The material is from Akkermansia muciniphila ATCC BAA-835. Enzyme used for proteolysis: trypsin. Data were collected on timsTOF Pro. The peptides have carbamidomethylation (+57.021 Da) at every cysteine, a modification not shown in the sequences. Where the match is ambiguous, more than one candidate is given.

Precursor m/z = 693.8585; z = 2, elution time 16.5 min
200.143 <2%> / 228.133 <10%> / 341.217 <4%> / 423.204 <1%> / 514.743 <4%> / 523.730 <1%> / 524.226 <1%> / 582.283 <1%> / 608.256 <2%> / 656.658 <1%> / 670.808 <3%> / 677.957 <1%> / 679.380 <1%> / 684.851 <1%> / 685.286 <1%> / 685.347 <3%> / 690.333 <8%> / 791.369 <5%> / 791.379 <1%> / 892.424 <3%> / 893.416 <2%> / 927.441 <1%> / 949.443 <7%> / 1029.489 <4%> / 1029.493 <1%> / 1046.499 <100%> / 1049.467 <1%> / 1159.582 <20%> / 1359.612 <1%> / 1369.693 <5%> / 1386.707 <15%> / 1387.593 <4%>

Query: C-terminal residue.
Arginine (R)

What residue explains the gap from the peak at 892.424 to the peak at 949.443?
With a residue mass of 57.021, glycine (G) matches the gap of 57.019.

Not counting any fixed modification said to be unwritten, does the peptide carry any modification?
No reportable modification.

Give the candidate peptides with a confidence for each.
- LNIPGTTGGTNWR | 0.99

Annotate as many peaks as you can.
b2+ (228.133), b3+ (341.217), y10-H2O++ (514.743), b7-H2O+ (679.380), parent-H2O++ (684.851), parent-NH3++ (685.347), y6+ (690.333), y7+ (791.379), y8+ (892.424), y9+ (949.443), y10+ (1046.499), y11+ (1159.582), parent+ (1386.707)

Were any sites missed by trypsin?
Zero missed sites.

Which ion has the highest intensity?
It is y10+ at m/z 1046.499: the last 10 residues (PGTTGGTNWR), charge 1+.

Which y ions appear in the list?
y6, y7, y8, y9, y10 and y11.